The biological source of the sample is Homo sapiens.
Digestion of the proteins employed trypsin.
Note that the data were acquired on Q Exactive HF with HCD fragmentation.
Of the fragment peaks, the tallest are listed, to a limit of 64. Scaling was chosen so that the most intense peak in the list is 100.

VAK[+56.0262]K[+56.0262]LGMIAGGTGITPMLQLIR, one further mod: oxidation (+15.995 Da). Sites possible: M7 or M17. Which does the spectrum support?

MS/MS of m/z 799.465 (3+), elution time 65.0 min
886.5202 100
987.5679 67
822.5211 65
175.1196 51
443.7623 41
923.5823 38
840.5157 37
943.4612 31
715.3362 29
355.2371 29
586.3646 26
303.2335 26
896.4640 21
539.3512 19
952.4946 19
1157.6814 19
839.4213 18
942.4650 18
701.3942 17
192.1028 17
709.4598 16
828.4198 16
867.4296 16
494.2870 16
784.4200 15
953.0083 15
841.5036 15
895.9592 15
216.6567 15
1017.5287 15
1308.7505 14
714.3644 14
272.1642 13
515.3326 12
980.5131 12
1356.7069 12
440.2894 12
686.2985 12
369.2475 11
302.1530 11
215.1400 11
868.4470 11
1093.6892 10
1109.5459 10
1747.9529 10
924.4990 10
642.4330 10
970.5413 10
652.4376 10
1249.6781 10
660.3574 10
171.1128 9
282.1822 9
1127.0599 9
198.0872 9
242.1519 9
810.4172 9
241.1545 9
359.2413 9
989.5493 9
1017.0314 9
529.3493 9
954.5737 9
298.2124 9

Judged by y7++ at 443.7623, y7 at 886.5202 and y8 at 987.5679, the fit is to M17 and not to M7. The site is M17, and the peptide is written VAK[+56.0262]K[+56.0262]LGMIAGGTGITPM[+15.9949]LQLIR.

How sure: probable, 90%
Assigned peaks:
  886.5202 y7
  987.5679 y8
  822.5211 y7-CH4SO
  175.1196 y1
  443.7623 y7++
  840.5157 b7
  355.2371 b3
  539.3512 b4
  1157.6814 y10
  709.4598 b6
  494.2870 y8++
  440.2894 internal AK[+56.0262]K[+56.0262]
  302.1530 internal LGM
  642.4330 y5
  970.5413 y8-NH3
  652.4376 b5
  171.1128 b2
  242.1519 internal IAG
  989.5493 b19-H2O++
  529.3493 y4